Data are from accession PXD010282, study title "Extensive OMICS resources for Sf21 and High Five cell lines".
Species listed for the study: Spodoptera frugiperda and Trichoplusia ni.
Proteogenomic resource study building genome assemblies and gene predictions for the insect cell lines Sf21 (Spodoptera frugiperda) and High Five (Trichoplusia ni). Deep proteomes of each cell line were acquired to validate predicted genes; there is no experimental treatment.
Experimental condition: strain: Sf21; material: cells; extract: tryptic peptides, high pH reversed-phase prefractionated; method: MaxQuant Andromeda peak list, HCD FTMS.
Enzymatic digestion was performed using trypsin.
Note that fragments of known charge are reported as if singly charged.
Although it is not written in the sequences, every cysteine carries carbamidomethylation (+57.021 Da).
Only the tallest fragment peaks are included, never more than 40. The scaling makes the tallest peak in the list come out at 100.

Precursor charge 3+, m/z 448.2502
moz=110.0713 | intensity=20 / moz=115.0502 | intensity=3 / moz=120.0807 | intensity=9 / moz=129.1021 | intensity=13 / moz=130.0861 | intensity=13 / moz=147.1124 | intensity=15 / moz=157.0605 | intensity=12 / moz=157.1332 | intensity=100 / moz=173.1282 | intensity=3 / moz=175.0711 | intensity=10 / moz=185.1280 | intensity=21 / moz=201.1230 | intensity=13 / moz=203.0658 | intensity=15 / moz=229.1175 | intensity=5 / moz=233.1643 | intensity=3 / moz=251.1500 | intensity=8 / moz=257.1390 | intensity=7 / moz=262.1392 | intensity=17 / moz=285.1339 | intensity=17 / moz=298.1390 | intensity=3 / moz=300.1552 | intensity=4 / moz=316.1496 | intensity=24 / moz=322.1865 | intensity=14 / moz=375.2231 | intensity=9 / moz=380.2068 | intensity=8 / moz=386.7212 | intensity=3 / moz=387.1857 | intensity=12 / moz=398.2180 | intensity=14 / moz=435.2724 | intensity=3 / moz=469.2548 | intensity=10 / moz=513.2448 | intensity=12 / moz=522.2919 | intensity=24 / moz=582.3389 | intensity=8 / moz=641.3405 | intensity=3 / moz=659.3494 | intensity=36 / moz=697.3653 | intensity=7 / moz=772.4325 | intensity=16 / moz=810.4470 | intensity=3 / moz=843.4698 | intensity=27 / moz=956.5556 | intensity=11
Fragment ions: 157.1332 (a(2)), 659.3494 (y(5)), 843.4698 (y(7)), 316.1496 (int. LSD), 522.2919 (y(4)), 185.1280 (b(2)), 110.0713 (imm H), 262.1392 (y(2)), 285.1339 (int. HF), 772.4325 (y(6)), 203.0658 (int. SD), 147.1124 (y(1)), 398.2180 (int. IHF), 322.1865 (int. AIH), 129.1021 (y(1)-H2O), 130.0861 (y(1)-NH3), 201.1230 (int. LS), 513.2448 (int. HFLD), 387.1857 (b(4)), 956.5556 (y(8)), 469.2548 (int. AIHF), 175.0711 (int. SD-CO), 375.2231 (y(3)), 120.0807 (imm F), 251.1500 (int. IH), 257.1390 (int. HF-CO), 229.1175 (int. DL), 300.1552 (int. DLA), 386.7212 (y(6)^2), 173.1282 (int. LS-CO), 298.1390 (int. LSD-H2O), 641.3405 (y(5)-H2O), 435.2724 (int. LAIH)
Peptide: ALSDLAIHFLDK
Estimated confidence: near certain
Close rivals: none found
Elemental formula: C62H99N15O18
Mass error: -0.4 ppm
Measured neutral mass: 1341.729 Da
Cleavage: one end was not made by the enzyme